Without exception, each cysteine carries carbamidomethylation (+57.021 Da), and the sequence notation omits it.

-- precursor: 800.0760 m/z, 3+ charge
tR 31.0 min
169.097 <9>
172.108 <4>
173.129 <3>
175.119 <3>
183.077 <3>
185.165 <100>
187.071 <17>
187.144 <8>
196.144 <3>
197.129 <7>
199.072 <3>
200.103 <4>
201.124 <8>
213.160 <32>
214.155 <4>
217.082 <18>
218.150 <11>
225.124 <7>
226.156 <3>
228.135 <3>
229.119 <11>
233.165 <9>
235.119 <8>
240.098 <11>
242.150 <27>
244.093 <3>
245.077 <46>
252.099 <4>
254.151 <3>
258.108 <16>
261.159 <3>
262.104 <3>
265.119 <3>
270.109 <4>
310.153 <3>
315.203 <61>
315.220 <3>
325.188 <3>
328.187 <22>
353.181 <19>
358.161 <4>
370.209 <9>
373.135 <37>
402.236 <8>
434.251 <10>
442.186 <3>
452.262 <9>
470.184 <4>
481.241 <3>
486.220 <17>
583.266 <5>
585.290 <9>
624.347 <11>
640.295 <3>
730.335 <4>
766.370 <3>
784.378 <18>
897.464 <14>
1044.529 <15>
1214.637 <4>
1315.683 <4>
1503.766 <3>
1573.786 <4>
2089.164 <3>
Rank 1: VLDEQLQAGETGLFLCTAHPAK
Match probability: 99%
Mods: only the fixed ones
Formula: C105H168N28O34S
Calculated mass: 2397.1998 Da
Backbone bonds with an ion: 12 of 21
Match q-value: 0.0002
Stretches of unproven order: V1-L2, E4-Q5, L6-A8, G9-E10, G12-L13, F14-L15, T17-A18, A21-K22
Assignments: 185.165 is a2, 315.203 is y3, 245.077 is internal-DE, 373.135 is internal-DEQ, 213.160 is b2, 242.150 is internal-QL, 328.187 is b3, 217.082 is internal-DE-28, 784.378 is y7, 187.071 is internal-GE, 486.220 is internal-LDEQ, 258.108 is internal-EQ, 1044.529 is y9, 897.464 is b8, 218.150 is y2, 229.119 is internal-LD, 624.347 is y6, 240.098 is internal-EQ-18, 434.251 is y4-18, 585.290 is b5, 169.097 is internal-PA, 233.165 is internal-LF-28, 370.209 is internal-QLQ, 452.262 is y4, 201.124 is y2-17, 235.119 is internal-HP, 470.184 is internal-CTAH, 200.103 is internal-QA, 1214.637 is y11, 172.108 is internal-QA-28, 1315.683 is y12, 214.155 is internal-QL-28, 358.161 is internal-LDE, 261.159 is internal-LF, 766.370 is y7-18, 310.153 is internal-TAH

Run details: Species of origin: Vibrio anguillarum. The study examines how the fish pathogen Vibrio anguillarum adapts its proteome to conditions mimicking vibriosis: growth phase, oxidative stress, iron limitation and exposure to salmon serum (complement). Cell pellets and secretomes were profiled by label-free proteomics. Enzyme: trypsin. The instrument in this experiment was Q Exactive; ions were fragmented by HCD.